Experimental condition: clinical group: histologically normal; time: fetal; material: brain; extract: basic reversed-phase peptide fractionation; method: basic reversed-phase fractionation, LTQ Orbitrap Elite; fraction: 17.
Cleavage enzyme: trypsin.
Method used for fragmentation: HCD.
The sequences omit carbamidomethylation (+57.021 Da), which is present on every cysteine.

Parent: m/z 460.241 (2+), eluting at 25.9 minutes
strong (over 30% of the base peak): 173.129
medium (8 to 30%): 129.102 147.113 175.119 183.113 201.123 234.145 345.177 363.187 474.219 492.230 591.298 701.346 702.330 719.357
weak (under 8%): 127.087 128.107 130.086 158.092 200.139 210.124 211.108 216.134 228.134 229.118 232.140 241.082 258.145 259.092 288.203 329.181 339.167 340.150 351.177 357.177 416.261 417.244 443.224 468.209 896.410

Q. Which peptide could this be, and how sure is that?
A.
#1 TVQVEQ[Deamidated]SK, 0.99

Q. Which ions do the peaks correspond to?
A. 147.113 = y1; 234.145 = y2; 363.187 = y3; 492.230 = y4; 591.298 = y5; 719.357 = y6; 201.123 = b2; 329.181 = b3; 129.102 = y1-H2O; 130.086 = y1-NH3; 216.134 = y2-H2O; 345.177 = y3-H2O; 474.219 = y4-H2O; 701.346 = y6-H2O; 702.330 = y6-NH3; 351.177 = y6-H2O^2+; 183.113 = b2-H2O; 173.129 = a2; 200.139 = internal VQ-CO; 211.108 = internal VE-H2O; 228.134 = internal VQ; 229.118 = internal VE; 241.082 = internal EQ[Deamidated]-H2O; 259.092 = internal EQ[Deamidated]; 339.167 = internal QVE-H2O; 357.177 = internal QVE

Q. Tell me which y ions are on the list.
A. y1, y2, y3, y4, y5 and y6.

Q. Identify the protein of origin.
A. Septin-7 (SEPTIN7, Q16181), residues 90 to 97.

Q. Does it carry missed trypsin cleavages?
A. Missed sites: 0.